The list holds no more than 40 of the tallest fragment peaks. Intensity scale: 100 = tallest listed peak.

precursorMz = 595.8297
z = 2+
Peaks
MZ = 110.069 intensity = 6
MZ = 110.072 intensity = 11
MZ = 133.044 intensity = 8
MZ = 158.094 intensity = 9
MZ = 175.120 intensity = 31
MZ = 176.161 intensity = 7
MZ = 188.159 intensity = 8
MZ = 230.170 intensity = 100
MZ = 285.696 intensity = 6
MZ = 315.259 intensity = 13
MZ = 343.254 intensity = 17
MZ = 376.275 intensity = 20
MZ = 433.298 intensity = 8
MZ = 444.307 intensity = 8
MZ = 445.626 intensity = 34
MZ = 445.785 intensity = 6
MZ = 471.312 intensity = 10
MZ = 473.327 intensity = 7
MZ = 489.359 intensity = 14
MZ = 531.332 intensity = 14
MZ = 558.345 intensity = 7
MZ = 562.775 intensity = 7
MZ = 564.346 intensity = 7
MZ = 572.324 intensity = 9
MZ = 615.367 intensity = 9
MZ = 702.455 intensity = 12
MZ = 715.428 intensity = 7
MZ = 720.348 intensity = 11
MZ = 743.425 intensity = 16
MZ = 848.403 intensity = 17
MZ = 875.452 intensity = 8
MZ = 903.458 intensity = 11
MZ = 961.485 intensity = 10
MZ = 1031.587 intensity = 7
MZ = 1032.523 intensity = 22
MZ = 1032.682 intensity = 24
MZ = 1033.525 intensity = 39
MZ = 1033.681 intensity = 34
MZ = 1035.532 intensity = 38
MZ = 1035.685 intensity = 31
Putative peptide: (tmt)-IQSGQC(cam)LR
Est. probability: 0.99
Not ruled out: n/a
PTMs: a TMT 6/10/11-plex tag on the N-terminus and carbamidomethylation on C6 | Chemical formula: C46[13C]4H88N15[15N]O15S | Monoisotopic mass: 1189.6440 Da | Mass error: +0.7 ppm | Explained intensity: 40% | Protein match: WD40 repeat-containing protein SMU1 (Smu1, Q99M63) | Location: 293-300 | Organism: Rattus norvegicus | Precursor neutral mass: 1189.645 Da
Fragment ions:
- 175.120: y1
- 720.348: y6
- 848.403: y7
- 343.254: b1
- 471.312: b2
- 558.345: b3
- 615.367: b4
- 743.425: b5
- 903.458: b6
- 158.094: y1-NH3
- 315.259: a1
- 715.428: a5
- 133.044: imm C(cam)
- 230.170: intact tag

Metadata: Sample species: Rattus norvegicus. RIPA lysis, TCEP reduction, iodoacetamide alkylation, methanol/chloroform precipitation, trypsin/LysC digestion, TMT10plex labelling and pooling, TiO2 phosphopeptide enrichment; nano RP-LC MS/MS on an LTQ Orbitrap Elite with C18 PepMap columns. Conditions of this sample: strain: INS-1E; material: cell lysate; medium: Krebs-Ringer bicarbonate HEPES buffer; multiplexed conditions: high glucose 16.7 mM and low glucose 2.5 mM at 5, 30 and 60 min. Proteolysis was carried out with trypsin. Data were collected on LTQ Orbitrap Elite.